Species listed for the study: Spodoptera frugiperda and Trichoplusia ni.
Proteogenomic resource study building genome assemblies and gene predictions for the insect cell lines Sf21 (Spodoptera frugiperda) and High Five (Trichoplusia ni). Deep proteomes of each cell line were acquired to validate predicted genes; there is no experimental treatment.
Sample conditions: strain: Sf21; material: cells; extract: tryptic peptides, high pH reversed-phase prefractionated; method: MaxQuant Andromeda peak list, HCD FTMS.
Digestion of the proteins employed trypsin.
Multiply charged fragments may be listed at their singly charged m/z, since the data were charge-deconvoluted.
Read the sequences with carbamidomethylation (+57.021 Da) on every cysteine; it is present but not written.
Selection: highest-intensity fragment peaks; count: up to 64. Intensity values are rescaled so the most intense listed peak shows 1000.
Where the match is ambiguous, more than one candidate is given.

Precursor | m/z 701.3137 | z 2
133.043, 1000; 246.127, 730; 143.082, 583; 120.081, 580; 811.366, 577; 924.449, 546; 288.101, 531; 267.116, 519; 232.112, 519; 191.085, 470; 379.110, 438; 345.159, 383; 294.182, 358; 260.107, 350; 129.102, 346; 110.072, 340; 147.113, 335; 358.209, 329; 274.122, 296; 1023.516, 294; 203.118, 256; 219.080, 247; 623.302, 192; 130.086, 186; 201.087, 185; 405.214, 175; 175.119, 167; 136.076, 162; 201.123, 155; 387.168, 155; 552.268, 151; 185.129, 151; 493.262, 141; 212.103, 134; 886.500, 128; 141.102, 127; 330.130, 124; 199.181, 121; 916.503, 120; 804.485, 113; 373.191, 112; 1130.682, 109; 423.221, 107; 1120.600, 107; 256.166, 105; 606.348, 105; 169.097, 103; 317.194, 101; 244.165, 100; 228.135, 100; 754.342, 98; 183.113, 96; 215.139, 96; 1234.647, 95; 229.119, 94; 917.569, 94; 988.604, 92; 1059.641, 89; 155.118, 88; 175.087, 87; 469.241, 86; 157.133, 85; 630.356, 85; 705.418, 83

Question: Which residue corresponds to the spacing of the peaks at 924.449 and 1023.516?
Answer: A residue mass of 99.068, that of valine (V), matches the observed gap of 99.067.

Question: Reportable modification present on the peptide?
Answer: No, nothing to report.

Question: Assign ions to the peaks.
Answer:
147.113: y(1)
294.182: y(2)
423.221: y(3)
552.268: y(4)
623.302: y(5)
754.342: y(6)
811.366: y(7)
924.449: y(8)
1023.516: y(9)
219.080: b(2)
379.110: b(3)
129.102: y(1)-H2O
130.086: y(1)-NH3
405.214: y(3)-H2O
191.085: a(2)
260.107: int(GMA)
330.130: int(AEE)
373.191: int(CVL)
120.081: Imm-F
133.043: Imm-C(cam)

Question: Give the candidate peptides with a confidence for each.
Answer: SMCVLGMAEEFK (firm)